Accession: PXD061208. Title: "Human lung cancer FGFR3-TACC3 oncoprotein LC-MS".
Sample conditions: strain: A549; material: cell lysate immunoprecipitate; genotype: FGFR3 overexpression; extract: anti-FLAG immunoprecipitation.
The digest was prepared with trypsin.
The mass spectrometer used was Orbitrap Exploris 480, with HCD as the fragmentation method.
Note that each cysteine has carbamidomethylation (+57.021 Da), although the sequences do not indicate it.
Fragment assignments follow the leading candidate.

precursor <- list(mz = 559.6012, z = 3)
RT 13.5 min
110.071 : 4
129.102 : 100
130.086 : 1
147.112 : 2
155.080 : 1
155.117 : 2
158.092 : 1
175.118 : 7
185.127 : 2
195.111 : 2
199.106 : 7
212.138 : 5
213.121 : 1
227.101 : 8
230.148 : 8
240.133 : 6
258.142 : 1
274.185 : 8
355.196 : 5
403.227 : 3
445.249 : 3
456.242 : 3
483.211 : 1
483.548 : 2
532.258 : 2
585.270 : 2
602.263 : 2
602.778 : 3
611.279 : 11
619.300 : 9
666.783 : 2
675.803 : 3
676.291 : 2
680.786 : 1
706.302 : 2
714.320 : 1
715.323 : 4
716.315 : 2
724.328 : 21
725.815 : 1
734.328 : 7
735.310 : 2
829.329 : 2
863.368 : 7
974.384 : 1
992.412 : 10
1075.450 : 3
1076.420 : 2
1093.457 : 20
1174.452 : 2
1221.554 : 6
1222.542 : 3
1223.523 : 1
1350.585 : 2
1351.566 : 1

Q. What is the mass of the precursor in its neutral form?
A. With 1.00728 as the proton mass, (m/z − 1.00728) × 3 = 1675.782 Da.

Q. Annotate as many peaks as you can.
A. 158.092 is y(1)-NH3; 175.118 is y(1); 199.106 is PE-CO internal; 212.138 is b(2)-H2O; 213.121 is b(2)-NH3; 227.101 is PE internal; 230.148 is b(2); 240.133 is EK-H2O internal; 258.142 is EK internal; 274.185 is y(2); 355.196 is KPE internal; 403.227 is y(3); 456.242 is b(4); 611.279 is y(10)^2+; 619.300 is y(5); 675.803 is y(11)^2+; 715.323 is y(12)-H2O^2+; 716.315 is y(6)-H2O; 724.328 is y(12)^2+; 734.328 is y(6); 863.368 is y(7); 992.412 is y(8); 1075.450 is y(9)-H2O; 1093.457 is y(9); 1221.554 is y(10); 1350.585 is y(11)

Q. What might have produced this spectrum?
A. TKPEKTEEDSEEVR (confident)

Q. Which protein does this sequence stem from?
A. Hsp90 co-chaperone Cdc37 (CDC37, Q16543), residues 131 to 144.

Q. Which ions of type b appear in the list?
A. b2 and b4.